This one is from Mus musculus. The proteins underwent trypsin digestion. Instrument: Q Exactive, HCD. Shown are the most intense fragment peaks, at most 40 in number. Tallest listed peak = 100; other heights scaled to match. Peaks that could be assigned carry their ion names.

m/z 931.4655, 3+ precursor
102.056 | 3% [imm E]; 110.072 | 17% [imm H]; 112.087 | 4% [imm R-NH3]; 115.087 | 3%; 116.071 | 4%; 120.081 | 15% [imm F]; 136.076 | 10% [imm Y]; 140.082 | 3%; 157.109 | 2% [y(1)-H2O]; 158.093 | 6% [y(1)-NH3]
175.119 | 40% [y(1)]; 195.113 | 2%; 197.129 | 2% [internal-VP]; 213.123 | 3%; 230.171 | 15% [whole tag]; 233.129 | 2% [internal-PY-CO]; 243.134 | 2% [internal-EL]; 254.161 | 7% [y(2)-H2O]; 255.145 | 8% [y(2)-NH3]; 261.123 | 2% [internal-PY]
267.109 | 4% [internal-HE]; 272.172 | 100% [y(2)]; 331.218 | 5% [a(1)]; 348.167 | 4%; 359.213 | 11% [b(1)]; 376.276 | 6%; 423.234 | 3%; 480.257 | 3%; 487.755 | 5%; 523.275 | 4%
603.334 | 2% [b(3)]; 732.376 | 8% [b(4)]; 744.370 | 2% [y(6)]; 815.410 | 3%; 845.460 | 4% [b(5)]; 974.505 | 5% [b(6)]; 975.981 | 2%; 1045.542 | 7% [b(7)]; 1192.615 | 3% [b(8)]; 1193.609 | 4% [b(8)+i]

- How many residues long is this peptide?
  It has 21 residues.

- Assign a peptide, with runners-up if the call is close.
  (+229.16)-EPFELEAFYTNLHEVPYPDPR
Estimated confidence: 0.99

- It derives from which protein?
  Heat shock 70 kDa protein 4L (Hspa4l, P48722), residues 438 to 458.

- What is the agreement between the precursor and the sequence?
  The theoretical value, m/z 931.4638, yields a relative error of +1.8 ppm.

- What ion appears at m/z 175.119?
  That peak, m/z 175.119, is y(1): the last residue (R), charge 1+.